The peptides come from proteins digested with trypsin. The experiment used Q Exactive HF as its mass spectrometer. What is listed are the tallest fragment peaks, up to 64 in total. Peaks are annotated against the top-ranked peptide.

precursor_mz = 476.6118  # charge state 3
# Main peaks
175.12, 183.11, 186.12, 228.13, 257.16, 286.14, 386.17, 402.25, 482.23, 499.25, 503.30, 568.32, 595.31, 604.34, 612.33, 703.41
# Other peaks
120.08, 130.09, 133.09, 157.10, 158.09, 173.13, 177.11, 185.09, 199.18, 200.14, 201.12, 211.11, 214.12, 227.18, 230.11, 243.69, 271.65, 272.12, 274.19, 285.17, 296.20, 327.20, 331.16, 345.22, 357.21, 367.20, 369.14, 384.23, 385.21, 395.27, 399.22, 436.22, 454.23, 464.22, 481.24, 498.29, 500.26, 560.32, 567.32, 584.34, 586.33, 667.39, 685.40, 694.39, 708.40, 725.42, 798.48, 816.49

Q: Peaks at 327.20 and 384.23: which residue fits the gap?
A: The gap is 57.03, which matches glycine (G), residue mass 57.02.

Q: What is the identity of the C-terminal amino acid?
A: Arginine (R)

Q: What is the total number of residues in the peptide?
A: A total of 14 residues.

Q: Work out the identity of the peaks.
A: y1 (175.12), y2 (274.19), y3 (345.22), y4 (402.25), y5 (503.30), y6 (604.34), y7 (703.41), y8 (816.49), b2 (228.13), b3 (327.20), b4 (384.23), b5 (499.25), b6 (612.33), b7 (725.42), y1-NH3 (158.09), y2-NH3 (257.16), y6-H2O (586.33), y7-H2O (685.40), y8-H2O (798.48), b2-NH3 (211.11), b4-NH3 (367.20), b5-H2O (481.24), b5-NH3 (482.23), b6-NH3 (595.31), b7-NH3 (708.40), a2 (200.14), a6 (584.34), internal VG (157.10), internal VT-CO (173.13), internal VT-H2O (183.11), internal NV-CO (186.12), internal IL-CO (199.18), internal VT (201.12), internal NV (214.12), internal IL (227.18), internal TGA (230.11), internal VGD (272.12), internal GDI (286.14), internal TTGA (331.16), internal NVGD (386.17), internal GDIL (399.22)

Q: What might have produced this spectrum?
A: INVGDILVTTGAVR
Est. probability: 99%